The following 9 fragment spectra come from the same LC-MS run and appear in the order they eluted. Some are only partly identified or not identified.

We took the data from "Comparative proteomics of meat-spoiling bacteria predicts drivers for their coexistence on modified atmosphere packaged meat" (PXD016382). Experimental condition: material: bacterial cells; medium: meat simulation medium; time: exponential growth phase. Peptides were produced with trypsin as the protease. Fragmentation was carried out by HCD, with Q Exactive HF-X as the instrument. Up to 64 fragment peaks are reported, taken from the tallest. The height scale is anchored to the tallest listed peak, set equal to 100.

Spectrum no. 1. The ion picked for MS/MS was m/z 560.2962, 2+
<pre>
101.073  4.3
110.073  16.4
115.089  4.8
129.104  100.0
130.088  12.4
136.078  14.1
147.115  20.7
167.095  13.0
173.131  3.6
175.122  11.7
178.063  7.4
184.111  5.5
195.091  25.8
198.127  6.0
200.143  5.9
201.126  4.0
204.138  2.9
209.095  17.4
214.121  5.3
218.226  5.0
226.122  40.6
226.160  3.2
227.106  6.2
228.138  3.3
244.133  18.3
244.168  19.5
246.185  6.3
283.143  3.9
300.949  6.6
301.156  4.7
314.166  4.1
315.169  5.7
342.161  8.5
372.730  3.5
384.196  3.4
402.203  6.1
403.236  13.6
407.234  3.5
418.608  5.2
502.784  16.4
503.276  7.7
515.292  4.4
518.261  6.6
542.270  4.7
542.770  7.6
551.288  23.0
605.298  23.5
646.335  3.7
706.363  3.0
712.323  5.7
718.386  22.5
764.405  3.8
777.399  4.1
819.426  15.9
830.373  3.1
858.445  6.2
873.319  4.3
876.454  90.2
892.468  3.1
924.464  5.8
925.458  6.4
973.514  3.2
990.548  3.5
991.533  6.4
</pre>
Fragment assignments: 173.131 = internal LS-CO, 175.122 = y1, 201.126 = internal LS, 226.122 = b2-H2O, 227.106 = b2-NH3, 244.133 = b2, 283.143 = b3-H2O, 301.156 = b3, 384.196 = b4-H2O, 402.203 = b4, 403.236 = y3, 502.784 = y9^2, 515.292 = b5, 518.261 = y4, 551.288 = prec-H2O^2, 605.298 = y5, 718.386 = y6, 819.426 = y7, 858.445 = y8-H2O, 876.454 = y8
Leading candidate: DKGTLSDVER
Estimated confidence: confident, 99%
Neutral mass: 1118.578 Da
Cleavage: one end was not made by the enzyme

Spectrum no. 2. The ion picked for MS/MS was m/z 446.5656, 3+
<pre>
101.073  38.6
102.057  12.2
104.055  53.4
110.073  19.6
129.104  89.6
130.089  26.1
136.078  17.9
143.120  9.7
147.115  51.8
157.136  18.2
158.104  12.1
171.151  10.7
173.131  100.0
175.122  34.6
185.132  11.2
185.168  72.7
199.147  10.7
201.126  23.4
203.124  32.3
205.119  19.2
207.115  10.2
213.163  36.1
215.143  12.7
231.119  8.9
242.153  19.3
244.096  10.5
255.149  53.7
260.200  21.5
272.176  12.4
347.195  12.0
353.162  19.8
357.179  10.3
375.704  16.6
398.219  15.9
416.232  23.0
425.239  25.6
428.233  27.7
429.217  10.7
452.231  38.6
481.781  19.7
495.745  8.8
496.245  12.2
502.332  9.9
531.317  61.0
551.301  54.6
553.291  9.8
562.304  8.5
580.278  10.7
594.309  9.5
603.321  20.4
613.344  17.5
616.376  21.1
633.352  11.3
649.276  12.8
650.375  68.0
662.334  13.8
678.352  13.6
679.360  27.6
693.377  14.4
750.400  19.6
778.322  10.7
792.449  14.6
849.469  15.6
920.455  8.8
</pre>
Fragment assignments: 101.073 = Q immonium, 102.057 = E immonium, 104.055 = M immonium, 129.104 = y1-H2O, 130.089 = y1-NH3, 147.115 = y1, 260.200 = y2, 502.332 = y4, 603.321 = y10^2, 616.376 = y5
Leading candidate: MKQM(+15.99)DANEIIK isolated at M+1
Estimated confidence: probable, 85%
Neutral mass: 1336.675 Da (M+1 peak)

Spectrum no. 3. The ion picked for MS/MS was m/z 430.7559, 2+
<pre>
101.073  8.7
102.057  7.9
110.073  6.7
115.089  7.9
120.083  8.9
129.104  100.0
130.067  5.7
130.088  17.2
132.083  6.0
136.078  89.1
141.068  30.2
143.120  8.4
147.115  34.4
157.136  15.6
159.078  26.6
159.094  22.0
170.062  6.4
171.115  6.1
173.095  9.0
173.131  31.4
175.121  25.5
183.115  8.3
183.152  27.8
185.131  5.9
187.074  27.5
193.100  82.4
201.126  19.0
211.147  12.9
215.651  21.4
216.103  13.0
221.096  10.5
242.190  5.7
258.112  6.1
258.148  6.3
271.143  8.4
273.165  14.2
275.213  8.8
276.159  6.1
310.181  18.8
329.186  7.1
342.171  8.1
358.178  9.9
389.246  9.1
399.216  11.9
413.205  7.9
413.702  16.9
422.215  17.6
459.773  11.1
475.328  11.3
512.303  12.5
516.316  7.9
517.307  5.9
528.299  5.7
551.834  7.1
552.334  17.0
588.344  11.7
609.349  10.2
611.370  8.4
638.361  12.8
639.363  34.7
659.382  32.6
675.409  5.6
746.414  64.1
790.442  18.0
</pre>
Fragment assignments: 101.073 = Q immonium, 102.057 = E immonium, 129.104 = y1-H2O, 130.088 = y1-NH3, 147.115 = y1, 173.131 = a2, 183.115 = b2-H2O, 201.126 = b2, 258.148 = y2-H2O, 271.143 = internal AAQ, 276.159 = y2, 358.178 = internal SAAQ, 389.246 = y3, 517.307 = y4, 588.344 = y5, 659.382 = y6, 746.414 = y7
Leading candidate: ISAAQIEK isolated at M+1
Estimated confidence: confident, 99%
Neutral mass: 859.497 Da (M+1 peak)

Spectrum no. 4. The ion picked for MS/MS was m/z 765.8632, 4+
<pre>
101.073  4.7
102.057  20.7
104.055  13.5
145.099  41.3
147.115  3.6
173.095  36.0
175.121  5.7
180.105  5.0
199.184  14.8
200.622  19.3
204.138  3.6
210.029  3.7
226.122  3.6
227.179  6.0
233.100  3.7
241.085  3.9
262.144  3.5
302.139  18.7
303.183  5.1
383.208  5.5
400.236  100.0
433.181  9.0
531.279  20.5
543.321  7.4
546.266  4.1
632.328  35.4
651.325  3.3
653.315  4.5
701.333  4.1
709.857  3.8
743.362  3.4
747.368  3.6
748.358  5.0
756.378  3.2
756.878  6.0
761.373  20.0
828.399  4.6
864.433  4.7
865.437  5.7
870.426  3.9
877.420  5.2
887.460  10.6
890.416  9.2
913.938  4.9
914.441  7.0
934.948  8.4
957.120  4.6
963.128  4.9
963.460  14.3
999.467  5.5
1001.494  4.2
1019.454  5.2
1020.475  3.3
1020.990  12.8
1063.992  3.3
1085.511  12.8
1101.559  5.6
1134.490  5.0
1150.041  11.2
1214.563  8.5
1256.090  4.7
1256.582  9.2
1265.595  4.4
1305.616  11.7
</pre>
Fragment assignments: 101.073 = Q immonium, 102.057 = E immonium, 104.055 = M immonium, 145.099 = a2, 173.095 = b2, 175.121 = y1, 200.622 = y4^2, 226.122 = internal PGA, 233.100 = internal TM, 302.139 = b3, 303.183 = y3, 383.208 = y4-NH3, 400.236 = y4, 433.181 = b4, 531.279 = y5, 546.266 = b5, 632.328 = y6, 743.362 = y7-H2O, 761.373 = y7, 828.399 = b14^2, 890.416 = y8, 913.938 = b16^2, 914.441 = b16^2+i, 963.128 = y25^3, 963.460 = y25^3+i, 1019.454 = y9, 1020.475 = prec^3, 1020.990 = b18^2, 1085.511 = b19^2, 1134.490 = y10, 1150.041 = b20^2, 1214.563 = b21^2, 1305.616 = y23-NH3^2
Leading candidate: TAEMIAEVRPEHYQGNVDEEETMPGAR isolated at M+1
Estimated confidence: confident, 99%
Neutral mass: 3059.424 Da (M+1 peak)

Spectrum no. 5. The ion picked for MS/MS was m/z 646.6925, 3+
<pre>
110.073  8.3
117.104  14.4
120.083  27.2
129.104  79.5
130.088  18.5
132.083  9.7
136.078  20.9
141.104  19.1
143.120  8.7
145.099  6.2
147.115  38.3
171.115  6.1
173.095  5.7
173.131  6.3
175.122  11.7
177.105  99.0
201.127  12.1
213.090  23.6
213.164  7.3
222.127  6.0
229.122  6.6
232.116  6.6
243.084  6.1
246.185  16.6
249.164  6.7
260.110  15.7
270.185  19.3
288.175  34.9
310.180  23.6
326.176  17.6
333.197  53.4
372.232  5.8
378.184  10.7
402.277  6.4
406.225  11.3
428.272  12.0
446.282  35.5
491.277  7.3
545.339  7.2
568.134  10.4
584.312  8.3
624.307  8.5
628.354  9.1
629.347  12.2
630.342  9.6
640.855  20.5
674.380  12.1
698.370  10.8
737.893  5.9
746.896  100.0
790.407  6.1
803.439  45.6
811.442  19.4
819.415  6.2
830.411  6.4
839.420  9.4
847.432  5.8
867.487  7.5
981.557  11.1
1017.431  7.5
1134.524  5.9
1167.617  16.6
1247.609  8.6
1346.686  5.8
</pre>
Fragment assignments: 110.073 = H immonium, 120.083 = F immonium, 129.104 = y1-H2O, 130.088 = y1-NH3, 143.120 = internal IG-CO, 147.115 = y1, 171.115 = internal IG, 177.105 = a1, 201.127 = internal DI-CO, 213.090 = internal PD, 213.164 = internal IV, 229.122 = internal DI, 246.185 = y2, 326.176 = internal LPD, 333.197 = b2, 406.225 = y7^2, 428.272 = b3-H2O, 446.282 = b3, 491.277 = y9^2, 545.339 = y5, 584.312 = y11^2, 640.855 = y12^2, 674.380 = y6, 698.370 = y13^2, 737.893 = y14-H2O^2, 746.896 = y14^2, 790.407 = b14^2, 803.439 = y15^2, 811.442 = y7, 867.487 = y16^2, 981.557 = y9, 1167.617 = y11
Leading candidate: (+57.02)-FKLPDIGEGIHEGEIVK
Estimated confidence: probable, 85%
Neutral mass: 1937.056 Da

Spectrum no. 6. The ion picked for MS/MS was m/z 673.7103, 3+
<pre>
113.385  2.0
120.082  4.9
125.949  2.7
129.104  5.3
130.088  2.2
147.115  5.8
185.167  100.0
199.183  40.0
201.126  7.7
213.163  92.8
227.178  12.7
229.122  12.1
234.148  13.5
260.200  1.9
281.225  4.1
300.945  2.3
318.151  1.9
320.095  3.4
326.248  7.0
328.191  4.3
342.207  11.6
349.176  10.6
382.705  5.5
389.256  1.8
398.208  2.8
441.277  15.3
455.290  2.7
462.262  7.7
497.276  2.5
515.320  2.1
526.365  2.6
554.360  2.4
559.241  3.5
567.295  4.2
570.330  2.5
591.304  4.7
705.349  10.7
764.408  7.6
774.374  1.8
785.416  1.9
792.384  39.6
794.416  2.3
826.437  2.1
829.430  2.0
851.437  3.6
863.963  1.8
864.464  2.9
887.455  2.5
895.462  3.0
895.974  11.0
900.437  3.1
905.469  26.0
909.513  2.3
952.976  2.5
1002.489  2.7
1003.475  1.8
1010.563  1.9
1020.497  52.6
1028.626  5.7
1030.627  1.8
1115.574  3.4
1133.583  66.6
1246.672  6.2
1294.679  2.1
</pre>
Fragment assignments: nothing assigned
Leading candidate: none found
Neutral mass: 2018.109 Da

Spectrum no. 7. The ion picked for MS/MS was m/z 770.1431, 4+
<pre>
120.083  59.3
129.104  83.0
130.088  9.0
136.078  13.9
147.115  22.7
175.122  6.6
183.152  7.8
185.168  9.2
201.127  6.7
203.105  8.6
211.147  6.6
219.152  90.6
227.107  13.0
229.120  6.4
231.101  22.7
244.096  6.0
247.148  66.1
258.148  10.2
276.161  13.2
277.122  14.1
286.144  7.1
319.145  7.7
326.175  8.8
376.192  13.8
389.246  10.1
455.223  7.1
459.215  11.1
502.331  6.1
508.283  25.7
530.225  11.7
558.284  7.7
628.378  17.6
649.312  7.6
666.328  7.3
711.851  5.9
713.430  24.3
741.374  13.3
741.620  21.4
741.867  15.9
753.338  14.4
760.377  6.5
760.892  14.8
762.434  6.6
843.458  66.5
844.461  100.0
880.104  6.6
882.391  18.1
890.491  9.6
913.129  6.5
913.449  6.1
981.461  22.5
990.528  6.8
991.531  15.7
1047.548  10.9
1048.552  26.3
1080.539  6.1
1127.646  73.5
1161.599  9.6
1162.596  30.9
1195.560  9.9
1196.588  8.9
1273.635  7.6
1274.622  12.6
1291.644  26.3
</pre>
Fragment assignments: nothing assigned
Leading candidate: no peptide assigned
Neutral mass: 3076.543 Da

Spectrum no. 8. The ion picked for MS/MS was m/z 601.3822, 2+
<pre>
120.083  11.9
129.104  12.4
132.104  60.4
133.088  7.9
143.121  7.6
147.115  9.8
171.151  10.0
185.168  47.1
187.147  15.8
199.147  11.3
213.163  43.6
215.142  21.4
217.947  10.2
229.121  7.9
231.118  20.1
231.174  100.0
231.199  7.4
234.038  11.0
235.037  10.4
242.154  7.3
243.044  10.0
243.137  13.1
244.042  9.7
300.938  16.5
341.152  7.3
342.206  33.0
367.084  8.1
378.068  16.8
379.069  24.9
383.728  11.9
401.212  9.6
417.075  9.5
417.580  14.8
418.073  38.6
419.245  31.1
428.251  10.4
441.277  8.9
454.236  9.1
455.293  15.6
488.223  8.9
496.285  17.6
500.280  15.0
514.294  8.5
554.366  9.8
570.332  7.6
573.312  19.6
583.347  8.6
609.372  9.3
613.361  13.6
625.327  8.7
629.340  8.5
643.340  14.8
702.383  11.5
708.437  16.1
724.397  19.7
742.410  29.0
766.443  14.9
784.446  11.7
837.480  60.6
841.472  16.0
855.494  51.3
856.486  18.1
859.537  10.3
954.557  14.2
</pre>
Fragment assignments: 129.104 = y1-H2O, 147.115 = y1, 185.168 = a2, 213.163 = b2, 342.206 = b3, 441.277 = b4, 554.366 = b5
Leading candidate: VIEVLSRRTK isolated at M+1
Estimated confidence: likely, 65%
Neutral mass: 1200.750 Da (M+1 peak)

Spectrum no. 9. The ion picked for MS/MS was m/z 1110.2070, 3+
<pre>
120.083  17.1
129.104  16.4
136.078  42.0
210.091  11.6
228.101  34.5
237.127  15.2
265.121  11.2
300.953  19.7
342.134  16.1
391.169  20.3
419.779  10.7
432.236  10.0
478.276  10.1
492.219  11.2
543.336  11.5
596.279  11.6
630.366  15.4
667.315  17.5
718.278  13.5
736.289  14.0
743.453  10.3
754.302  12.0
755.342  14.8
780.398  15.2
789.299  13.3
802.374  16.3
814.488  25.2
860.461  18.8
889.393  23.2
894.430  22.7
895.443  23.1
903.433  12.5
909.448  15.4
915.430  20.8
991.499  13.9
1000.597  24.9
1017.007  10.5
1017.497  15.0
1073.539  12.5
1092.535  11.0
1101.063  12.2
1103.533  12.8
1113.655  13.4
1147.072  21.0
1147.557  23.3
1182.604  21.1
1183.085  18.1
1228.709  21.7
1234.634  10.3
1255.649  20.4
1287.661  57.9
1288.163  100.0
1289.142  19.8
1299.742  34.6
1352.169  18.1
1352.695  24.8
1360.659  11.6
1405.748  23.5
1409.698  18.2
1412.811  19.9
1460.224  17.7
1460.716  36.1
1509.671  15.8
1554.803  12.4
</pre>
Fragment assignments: 120.083 = F immonium, 136.078 = Y immonium, 228.101 = b3-H2O, 342.134 = internal DEP, 391.169 = b4-H2O, 492.219 = b5-H2O, 736.289 = b7-H2O, 754.302 = b7, 802.374 = y6, 889.393 = y7, 894.430 = y15-NH3^2, 1017.007 = y17^2, 1073.539 = y18^2, 1103.533 = y9, 1147.072 = y19^2, 1182.604 = y20^2, 1287.661 = y22^2, 1288.163 = y22^2+i, 1352.169 = y23^2, 1360.659 = y11, 1409.698 = y24^2, 1460.224 = y25^2, 1460.716 = y25^2+i
Leading candidate: GSTYTDEPLAFLLDDSEIKETISPYYM(+15.99)GR isolated at M+1
Estimated confidence: probable, 90%
Neutral mass: 3327.599 Da (M+1 peak)